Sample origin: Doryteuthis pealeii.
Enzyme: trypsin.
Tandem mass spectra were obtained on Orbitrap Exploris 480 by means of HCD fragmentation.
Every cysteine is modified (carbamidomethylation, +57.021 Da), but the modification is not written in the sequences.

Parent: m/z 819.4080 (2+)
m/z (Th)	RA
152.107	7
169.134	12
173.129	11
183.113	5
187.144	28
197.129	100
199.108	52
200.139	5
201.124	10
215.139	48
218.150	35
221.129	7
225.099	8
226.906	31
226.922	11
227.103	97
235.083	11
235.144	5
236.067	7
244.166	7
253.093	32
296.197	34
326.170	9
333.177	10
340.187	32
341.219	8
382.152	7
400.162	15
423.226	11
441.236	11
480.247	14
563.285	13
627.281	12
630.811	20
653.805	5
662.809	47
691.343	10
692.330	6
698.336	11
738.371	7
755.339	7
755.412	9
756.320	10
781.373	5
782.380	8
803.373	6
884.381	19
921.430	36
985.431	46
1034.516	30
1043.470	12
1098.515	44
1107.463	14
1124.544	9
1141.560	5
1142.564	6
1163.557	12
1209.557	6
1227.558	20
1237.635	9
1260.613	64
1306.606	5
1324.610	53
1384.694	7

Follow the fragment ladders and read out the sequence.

Converting the precursor at m/z 819.4080 (2+) to neutral mass gives 1636.801 Da.

In the y series, reading runs from the C-terminus and begins at water plus a proton (19.018):
y2 218.150: +199.132 = a gap (could be A + K, in either order)
y3 333.177: +115.027 = D
y4 480.247: +147.070 = F
y5 627.281: +147.034 = M(+15.99)
y6 756.320: +129.039 = E
y7 884.381: +128.061 = Q
y8 985.431: +101.050 = T
y9 1098.515: +113.084 = L/I
y10 1227.558: +129.043 = E
y11 1324.610: +97.052 = P
Last y ion to whole peptide (MH+): 313.20 = residues not identified by this step

Partial sequence: (313.20 Da)PELTQEM(ox)FD(199.132 Da). L is written for L/I.

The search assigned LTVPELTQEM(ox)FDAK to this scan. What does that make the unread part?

313.20: LTV, 313.200 by calculation
199.132: AK, 199.132 by calculation
Whole peptide: calculated 1636.802 Da, measured 1636.801.

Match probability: 0.99
Ions assigned: 187.144 (a2) | 197.129 (b2-H2O) | 199.108 (PE-CO internal) | 200.139 (y2-H2O) | 201.124 (y2-NH3) | 215.139 (b2) | 218.150 (y2) | 227.103 (PE internal) | 296.197 (b3-H2O) | 326.170 (VPE internal) | 333.177 (y3) | 340.187 (PEL internal) | 441.236 (PELT internal) | 480.247 (y4) | 563.285 (y5-CH4SO) | 627.281 (y5) | 630.811 (y11-CH4SO++) | 653.805 (y11-H2O++) | 662.809 (y11++) | 692.330 (y6-CH4SO) | 698.336 (PELTQE internal) | 756.320 (y6) | 884.381 (y7) | 921.430 (y8-CH4SO) | 985.431 (y8) | 1034.516 (y9-CH4SO) | 1098.515 (y9) | 1163.557 (y10-CH4SO) | 1209.557 (y10-H2O) | 1227.558 (y10) | 1260.613 (y11-CH4SO) | 1306.606 (y11-H2O) | 1324.610 (y11)